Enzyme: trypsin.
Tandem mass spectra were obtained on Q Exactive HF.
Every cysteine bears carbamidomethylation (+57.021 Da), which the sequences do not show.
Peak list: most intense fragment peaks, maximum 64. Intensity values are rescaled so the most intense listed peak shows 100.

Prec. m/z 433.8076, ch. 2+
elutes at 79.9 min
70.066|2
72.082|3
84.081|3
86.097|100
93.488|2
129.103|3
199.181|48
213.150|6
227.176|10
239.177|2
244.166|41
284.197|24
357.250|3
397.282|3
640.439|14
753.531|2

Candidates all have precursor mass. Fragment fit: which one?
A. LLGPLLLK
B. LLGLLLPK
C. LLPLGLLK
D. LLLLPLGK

B, that is, LLGLLLPK. Per candidate, the matched b and y ions number 4 for A, 7 for B, 3 for C and 3 for D.

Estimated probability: 99%
Peaks accounted for: 244.166 y_2, 357.250 y_3, 640.439 y_6, 753.531 y_7, 227.176 b_2, 284.197 b_3, 397.282 b_4, 129.103 y_1-H2O, 199.181 a_2, 70.066 immonium P, 84.081 immonium K-NH3, 86.097 immonium L/I